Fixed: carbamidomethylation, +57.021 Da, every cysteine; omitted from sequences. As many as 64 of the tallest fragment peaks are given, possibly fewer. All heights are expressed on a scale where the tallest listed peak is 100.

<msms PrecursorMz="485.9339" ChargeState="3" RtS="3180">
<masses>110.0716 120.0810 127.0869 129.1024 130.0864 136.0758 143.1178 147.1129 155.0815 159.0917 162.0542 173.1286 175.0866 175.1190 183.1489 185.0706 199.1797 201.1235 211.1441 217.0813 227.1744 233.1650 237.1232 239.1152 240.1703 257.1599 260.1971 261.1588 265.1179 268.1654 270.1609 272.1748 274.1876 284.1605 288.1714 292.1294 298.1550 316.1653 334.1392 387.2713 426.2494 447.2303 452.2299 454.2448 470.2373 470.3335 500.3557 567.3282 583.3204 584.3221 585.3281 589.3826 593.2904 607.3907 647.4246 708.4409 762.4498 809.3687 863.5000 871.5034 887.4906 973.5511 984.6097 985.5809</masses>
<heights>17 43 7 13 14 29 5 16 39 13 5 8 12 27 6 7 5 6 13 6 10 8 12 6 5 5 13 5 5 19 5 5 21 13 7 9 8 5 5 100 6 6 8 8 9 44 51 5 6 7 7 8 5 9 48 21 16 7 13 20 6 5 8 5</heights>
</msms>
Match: LSTYQTDFILVR
Estimated probability: 0.99
Calculated mass: 1454.7769 Da
Marked peaks:
120.0810: immonium F
136.0758: immonium Y
173.1286: a2
175.1190: y1
199.1797: int. IL-CO
201.1235: b2
217.0813: int. TD
227.1744: int. IL
233.1650: int. FI-CO
237.1232: int. TY-CO
257.1599: y2-NH3
261.1588: int. FI
265.1179: int. TY
274.1876: y2
284.1605: b3-H2O
292.1294: int. YQ
387.2713: y3
500.3557: y4
593.2904: b5
647.4246: y5
762.4498: y6
809.3687: b7
863.5000: y7
973.5511: y8-H2O

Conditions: The sample derives from Homo sapiens. The method of fragmentation was HCD.